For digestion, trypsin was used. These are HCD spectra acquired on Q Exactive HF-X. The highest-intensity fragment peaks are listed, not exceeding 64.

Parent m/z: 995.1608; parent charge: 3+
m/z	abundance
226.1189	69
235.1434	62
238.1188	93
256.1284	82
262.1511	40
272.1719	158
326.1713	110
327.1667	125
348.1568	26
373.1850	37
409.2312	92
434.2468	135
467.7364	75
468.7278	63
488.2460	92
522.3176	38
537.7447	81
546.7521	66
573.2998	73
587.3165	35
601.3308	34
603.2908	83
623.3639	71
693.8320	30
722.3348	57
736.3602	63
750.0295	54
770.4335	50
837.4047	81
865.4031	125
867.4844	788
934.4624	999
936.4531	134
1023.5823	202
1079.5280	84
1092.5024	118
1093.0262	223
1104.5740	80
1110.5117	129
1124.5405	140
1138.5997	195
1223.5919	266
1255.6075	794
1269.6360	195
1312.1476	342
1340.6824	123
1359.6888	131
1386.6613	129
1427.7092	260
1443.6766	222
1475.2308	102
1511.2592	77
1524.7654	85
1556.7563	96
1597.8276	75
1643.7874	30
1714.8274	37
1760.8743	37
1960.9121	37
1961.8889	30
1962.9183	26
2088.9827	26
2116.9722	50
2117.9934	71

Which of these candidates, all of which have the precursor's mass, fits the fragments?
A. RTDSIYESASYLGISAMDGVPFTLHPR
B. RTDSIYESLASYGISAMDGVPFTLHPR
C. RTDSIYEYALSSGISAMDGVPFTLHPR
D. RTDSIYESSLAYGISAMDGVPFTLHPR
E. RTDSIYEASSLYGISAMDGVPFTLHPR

Select E (RTDSIYEASSLYGISAMDGVPFTLHPR). b and y ions matched to peaks: 28 for A, 29 for B, 27 for C, 29 for D and 32 for E.

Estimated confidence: confident
Identified fragments: y2 at 272.1719, b3 at 373.1850, y3 at 409.2312, y7^2+ at 434.2468, b8^2+ at 468.7278, y4 at 522.3176, b10-H2O^2+ at 546.7521, b5 at 573.2998, b11-H2O^2+ at 603.2908, y5 at 623.3639, b12^2+ at 693.8320, b13^2+ at 722.3348, b6 at 736.3602, y6 at 770.4335, b7 at 865.4031, y7 at 867.4844, b8 at 936.4531, y9 at 1023.5823, b10-H2O at 1092.5024, b10 at 1110.5117, y21^2+ at 1124.5405, y10 at 1138.5997, b11 at 1223.5919, y11 at 1269.6360, y12 at 1340.6824, b12 at 1386.6613, y13 at 1427.7092, b13 at 1443.6766, b14 at 1556.7563, y15 at 1597.8276, b15 at 1643.7874, b16 at 1714.8274, y16 at 1760.8743, b18 at 1960.9121, a20 at 2088.9827, b20 at 2116.9722, b20 isotope at 2117.9934